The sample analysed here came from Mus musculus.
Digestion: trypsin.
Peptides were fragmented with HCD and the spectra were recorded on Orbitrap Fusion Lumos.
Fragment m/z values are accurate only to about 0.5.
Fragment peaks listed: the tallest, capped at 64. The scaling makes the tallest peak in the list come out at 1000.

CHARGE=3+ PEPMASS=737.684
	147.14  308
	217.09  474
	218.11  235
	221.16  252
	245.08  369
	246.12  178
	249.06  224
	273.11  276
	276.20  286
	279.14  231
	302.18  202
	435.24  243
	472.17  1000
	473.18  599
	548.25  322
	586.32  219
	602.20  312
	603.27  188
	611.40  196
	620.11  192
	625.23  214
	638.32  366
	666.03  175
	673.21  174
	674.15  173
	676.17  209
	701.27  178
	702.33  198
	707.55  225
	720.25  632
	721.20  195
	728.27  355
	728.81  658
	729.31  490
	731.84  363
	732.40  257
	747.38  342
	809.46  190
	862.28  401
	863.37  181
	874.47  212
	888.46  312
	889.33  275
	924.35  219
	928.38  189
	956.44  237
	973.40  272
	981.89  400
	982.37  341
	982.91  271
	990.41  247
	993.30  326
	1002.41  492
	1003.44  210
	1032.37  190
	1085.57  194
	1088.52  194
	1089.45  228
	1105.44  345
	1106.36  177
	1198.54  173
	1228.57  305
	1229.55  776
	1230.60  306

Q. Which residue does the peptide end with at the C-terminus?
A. Arginine (R).

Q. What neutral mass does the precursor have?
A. A neutral mass of 2210.030 Da follows from (m/z − 1.00728) × 3.

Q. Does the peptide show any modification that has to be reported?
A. Yes, record oxidation on M1.

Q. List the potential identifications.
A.
- M(+15.99)TDTERDQIDQDAQIFIR (0.99)

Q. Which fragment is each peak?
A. 435.24 is y3 | 548.25 is y4 | 747.38 is y6 | 862.28 is y7 | 990.41 is y8 | 1105.44 is y9 | 809.46 is y13 2+ | 924.35 is y15 2+ | 981.89 is y16 2+ | 1032.37 is y17 2+ | 249.06 is b2 | 993.30 is b8 | 611.40 is b10 2+ | 729.31 is y6-H2O | 602.20 is b10-H2O 2+ | 863.37 is y7 M+1

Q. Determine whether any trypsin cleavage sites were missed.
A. 1: after R6.

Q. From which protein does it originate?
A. Syntaxin-18 (Stx18, Q8VDS8), residues 88 to 105.

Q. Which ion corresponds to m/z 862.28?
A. m/z 862.28: y7, the last 7 residues (DAQIFIR), charge 1+.